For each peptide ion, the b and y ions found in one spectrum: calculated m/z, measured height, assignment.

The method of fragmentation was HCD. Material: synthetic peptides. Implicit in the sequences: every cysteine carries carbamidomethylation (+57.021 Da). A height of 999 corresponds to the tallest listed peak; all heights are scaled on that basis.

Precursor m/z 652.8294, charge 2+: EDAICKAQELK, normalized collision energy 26
147.113 280 y1
245.077 160 b2
260.197 490 y2
316.114 569 b3
389.239 80 y3
429.198 130 b4
438.734 140 y7++
495.276 190 y8++
517.298 120 y4
523.235 80 b9++
530.795 959 y9++
579.777 20 b10++
589.229 60 b5
716.430 290 y6
717.324 20 b6
788.361 100 b7
876.461 999 y7
916.419 90 b8
989.545 230 y8
1045.462 300 b9
1060.582 80 y9
1158.546 120 b10

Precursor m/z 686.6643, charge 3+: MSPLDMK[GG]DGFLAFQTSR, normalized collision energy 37
175.119 120 y1
219.080 150 b2
262.151 80 y2
319.666 30 y5++
363.199 210 y3
429.217 50 b4
459.215 10 b7++
491.257 350 y4
544.244 60 b5
638.326 699 y5
709.363 999 y6
815.388 20 y13++
822.447 390 y7
920.457 20 y15++
969.515 70 y8
1026.537 210 y9
1141.564 220 y10
1383.702 60 y11
1514.742 20 y12
1629.769 40 y13

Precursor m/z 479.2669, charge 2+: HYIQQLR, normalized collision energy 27
175.119 80 y1
301.130 529 b2
414.214 50 b3
416.262 40 y3
542.272 30 b4
544.320 220 y4
657.404 999 y5
670.331 30 b5
783.415 30 b6
820.468 959 y6

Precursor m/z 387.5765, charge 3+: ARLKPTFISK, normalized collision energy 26
147.113 370 y1
228.146 320 b2
234.145 549 y2
235.166 100 b4++
247.652 30 y4++
283.692 390 b5++
334.216 150 b6++
341.230 240 b3
346.703 799 y6++
347.229 200 y3
407.750 330 b7++
410.750 20 y7++
464.292 200 b8++
469.325 999 b4
494.297 480 y4
507.808 250 b9++
595.345 320 y5
667.425 30 b6
692.398 240 y6
814.493 60 b7

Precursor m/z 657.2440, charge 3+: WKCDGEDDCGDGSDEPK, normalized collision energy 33
147.113 120 y1
244.166 929 y2
315.182 80 b2
373.208 80 y3
446.169 60 b7++
475.212 90 b3
482.687 90 y9++
488.235 120 y4
503.682 140 b8++
575.267 150 y5
590.239 120 b4
632.289 669 y6
647.261 20 b5
747.316 360 y7
776.303 90 b6
804.337 999 y8
891.330 120 b7
892.323 70 y16++
964.368 260 y9
1006.357 150 b8
1079.395 70 y10
1166.388 20 b9
1194.422 80 y11

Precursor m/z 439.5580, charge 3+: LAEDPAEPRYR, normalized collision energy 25
185.128 200 b2
296.172 100 y4++
314.171 10 b3
429.198 10 b4
444.738 999 y7++
502.251 150 y8++
566.773 699 y9++
591.336 30 y4
602.291 569 y10++

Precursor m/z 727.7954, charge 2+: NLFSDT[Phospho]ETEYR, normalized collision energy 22
175.119 120 y1
228.134 669 b2
338.182 80 y2
375.203 440 b3
462.235 90 b4
467.225 70 y3
497.182 60 y7++
568.273 90 y4
614.232 989 y9++
670.774 160 y10++
697.315 80 y5
993.356 150 y7
1080.388 919 y8
1227.457 999 y9

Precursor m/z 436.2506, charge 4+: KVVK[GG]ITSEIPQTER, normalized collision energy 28
175.119 100 y1
203.108 20 y3++
228.171 50 b2
285.192 50 b4++
304.162 100 y2
315.664 659 y5++
327.239 130 b3
372.206 20 y6++
392.258 50 b6++
405.209 589 y3
435.774 40 b7++
500.295 150 b8++
533.268 320 y4
556.837 40 b9++
569.377 180 b4
630.321 999 y5
682.461 100 b5
743.405 50 y6
783.509 60 b6
870.541 40 b7
872.447 40 y7
959.479 30 y8
999.583 260 b8
1112.667 70 b9